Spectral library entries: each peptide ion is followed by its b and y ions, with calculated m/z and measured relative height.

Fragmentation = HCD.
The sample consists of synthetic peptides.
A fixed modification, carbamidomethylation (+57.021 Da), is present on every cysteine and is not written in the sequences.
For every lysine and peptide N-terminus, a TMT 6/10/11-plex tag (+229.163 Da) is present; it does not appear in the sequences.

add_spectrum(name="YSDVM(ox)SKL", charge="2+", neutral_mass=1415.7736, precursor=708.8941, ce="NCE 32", ms2={1024.555: (15, "y7+"), 937.523: (4, "y6+"), 928.428: (2, "b6+"), 841.396: (5, "b5+"), 822.496: (29, "y5+"), 723.427: (8, "y4+"), 694.361: (24, "b4+"), 643.347: (33, "b7++"), 595.292: (100, "b3+"), 576.392: (20, "y3+"), 489.360: (14, "y2+"), 480.266: (12, "b2+"), 393.234: (41, "b1+")})

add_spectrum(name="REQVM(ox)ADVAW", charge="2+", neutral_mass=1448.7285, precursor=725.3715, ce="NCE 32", ms2={1245.646: (9, "b9+"), 1174.609: (6, "b8+"), 1075.540: (18, "b7+"), 889.476: (2, "b5+"), 742.441: (4, "b4+"), 643.372: (2, "b3+"), 623.327: (32, "b9++"), 587.808: (34, "b8++"), 538.274: (100, "b7++"), 515.314: (2, "b2+"), 480.760: (2, "b6++"), 445.242: (3, "b5++"), 386.271: (1, "b1+"), 276.134: (14, "y2+"), 205.097: (17, "y1+")})

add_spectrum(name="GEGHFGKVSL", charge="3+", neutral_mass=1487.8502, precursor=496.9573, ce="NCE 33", ms2={879.550: (27, "y6+"), 732.482: (43, "y5+"), 675.460: (7, "y4+"), 635.869: (3, "b8++"), 610.315: (53, "b4+"), 601.840: (1, "y9++"), 586.335: (11, "b7++"), 537.319: (4, "y8++"), 508.808: (4, "y7++"), 473.256: (67, "b3+"), 440.279: (13, "y6++"), 416.234: (15, "b2+"), 407.706: (23, "b6++"), 379.195: (19, "b5++"), 318.202: (1, "y3+"), 305.661: (100, "b4++"), 287.192: (1, "b1+"), 219.134: (10, "y2+"), 132.102: (3, "y1+"), 110.071: (38, "imm. H")})

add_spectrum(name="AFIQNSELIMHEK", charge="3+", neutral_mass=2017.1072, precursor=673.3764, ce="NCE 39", ms2={1376.745: (3, "b10+"), 1329.703: (1, "y9+"), 1245.704: (8, "b9+"), 1215.661: (1, "y8+"), 1132.620: (27, "b8+"), 1128.628: (2, "y7+"), 1019.536: (50, "b7+"), 999.586: (6, "y6+"), 890.493: (11, "b6+"), 886.502: (15, "y5+"), 821.927: (1, "b12++"), 803.461: (19, "b5+"), 773.418: (56, "y4+"), 729.385: (1, "y10++"), 689.418: (43, "b4+"), 642.377: (78, "y3+"), 561.360: (53, "b3+"), 505.318: (100, "y2+"), 500.297: (5, "y6++"), 448.276: (43, "b2+"), 443.755: (7, "y5++"), 387.212: (26, "y4++"), 376.276: (71, "y1+"), 321.692: (76, "y3++"), 301.207: (15, "b1+")})

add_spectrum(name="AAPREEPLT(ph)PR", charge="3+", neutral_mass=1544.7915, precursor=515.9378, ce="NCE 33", ms2={663.323: (2, "y5+"), 547.314: (5, "b8++"), 490.772: (2, "b7++"), 442.245: (18, "b6++"), 377.724: (2, "b5++"), 372.244: (3, "b2+"), 332.165: (1, "y5++"), 313.203: (3, "b4++"), 272.172: (100, "y2+"), 175.119: (10, "y1+")})

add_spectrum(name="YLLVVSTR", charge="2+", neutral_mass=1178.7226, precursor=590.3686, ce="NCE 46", ms2={817.539: (6, "b5+"), 787.504: (14, "y7+"), 718.470: (36, "b4+"), 674.420: (10, "y6+"), 619.402: (100, "b3+"), 561.336: (13, "y5+"), 506.318: (85, "b2+"), 462.267: (9, "y4+"), 393.234: (69, "b1+"), 363.199: (11, "y3+"), 276.167: (8, "y2+"), 175.119: (82, "y1+")})

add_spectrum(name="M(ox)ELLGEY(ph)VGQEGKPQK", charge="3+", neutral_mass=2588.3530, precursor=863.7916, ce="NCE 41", ms2={1329.789: (5, "y8+"), 1272.768: (2, "y7+"), 1015.666: (6, "y5+"), 958.645: (2, "y4+"), 929.479: (2, "y12++"), 918.480: (4, "b6+"), 836.447: (4, "y10++"), 789.438: (2, "b5+"), 732.416: (5, "b4+"), 714.932: (5, "y9++"), 665.398: (10, "y8++"), 636.887: (5, "y7++"), 619.332: (8, "b3+"), 601.387: (100, "y3+"), 572.858: (7, "y6++"), 508.337: (22, "y5++"), 506.248: (10, "b2+"), 504.334: (8, "y2+"), 479.826: (6, "y4++"), 377.206: (4, "b1+"), 376.276: (45, "y1+")})

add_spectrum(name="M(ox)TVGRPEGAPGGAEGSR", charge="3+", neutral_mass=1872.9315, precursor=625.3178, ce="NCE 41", ms2={1497.740: (1, "y16+"), 1240.603: (1, "y13+"), 1084.502: (64, "y12+"), 987.449: (8, "y11+"), 858.406: (42, "y10+"), 806.901: (3, "b15++"), 801.385: (10, "y9+"), 778.390: (2, "b14++"), 749.374: (29, "y16++"), 730.348: (68, "y8+"), 713.869: (2, "b13++"), 698.850: (100, "y15++"), 678.351: (6, "b12++"), 649.316: (5, "y14++"), 633.295: (26, "y7+"), 620.805: (3, "y13++"), 577.322: (5, "b3+"), 576.274: (10, "y6+"), 572.803: (3, "b9++"), 542.755: (4, "y12++"), 519.252: (3, "y5+"), 478.253: (3, "b2+"), 448.215: (4, "y4+"), 395.726: (2, "b5++"), 377.206: (3, "b1+"), 365.678: (20, "y8++"), 319.172: (44, "y3+"), 262.151: (3, "y2+"), 175.119: (33, "y1+")})